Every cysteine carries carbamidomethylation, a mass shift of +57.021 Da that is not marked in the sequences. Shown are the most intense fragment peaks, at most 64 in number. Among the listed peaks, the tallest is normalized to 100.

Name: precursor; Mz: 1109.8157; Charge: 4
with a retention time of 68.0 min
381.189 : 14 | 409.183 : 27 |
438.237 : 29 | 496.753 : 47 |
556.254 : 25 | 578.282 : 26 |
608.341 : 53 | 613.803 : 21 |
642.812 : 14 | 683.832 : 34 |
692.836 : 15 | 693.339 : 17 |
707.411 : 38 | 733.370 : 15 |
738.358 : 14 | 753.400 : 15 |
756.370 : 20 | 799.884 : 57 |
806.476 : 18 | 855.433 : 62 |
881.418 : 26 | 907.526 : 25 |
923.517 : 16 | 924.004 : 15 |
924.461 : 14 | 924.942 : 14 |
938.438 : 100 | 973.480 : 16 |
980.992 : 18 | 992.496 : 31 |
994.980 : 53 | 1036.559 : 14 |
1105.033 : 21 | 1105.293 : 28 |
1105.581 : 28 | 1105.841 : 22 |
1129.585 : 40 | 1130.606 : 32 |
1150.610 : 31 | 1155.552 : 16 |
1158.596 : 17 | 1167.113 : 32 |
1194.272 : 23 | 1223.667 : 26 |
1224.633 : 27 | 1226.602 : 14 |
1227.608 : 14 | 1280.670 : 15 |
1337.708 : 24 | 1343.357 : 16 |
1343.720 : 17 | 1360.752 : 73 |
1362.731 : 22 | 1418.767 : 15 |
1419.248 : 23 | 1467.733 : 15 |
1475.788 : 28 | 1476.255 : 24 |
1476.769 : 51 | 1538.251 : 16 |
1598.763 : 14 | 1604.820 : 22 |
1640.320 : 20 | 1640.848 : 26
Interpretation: AEAHFSLIHYAGTVDYNITGW(ox)LDKNKDPLNETVVGLYQK
Estimated confidence: unlikely
Neutral mass: 4435.234 Da
Matched peaks: 438.237 (y3), 608.341 (y5), 707.411 (y6), 806.476 (y7), 907.526 (y8), 1036.559 (y9), 1150.610 (y10), 1360.752 (y12), 1475.788 (y13), 923.517 (y16 2+), 1167.113 (y20 2+), 1343.357 (y35 3+), 409.183 (b4), 556.254 (b5), 756.370 (b7), 1343.720 (y12-NH3), 1129.585 (y19-H2O 2+), 1158.596 (y20-NH3 2+), 738.358 (b7-H2O), 381.189 (a4)

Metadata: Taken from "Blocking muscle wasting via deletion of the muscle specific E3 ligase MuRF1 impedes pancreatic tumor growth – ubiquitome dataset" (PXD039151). Organism: Mus musculus. Recorded for this sample: material: tibialis anterior muscle (pooled); extract: diGly (K-ε-GG) ubiquitin remnant peptide enrichment. Enzyme used for proteolysis: trypsin. MS2 spectra: HCD, acquired on Orbitrap Fusion Lumos.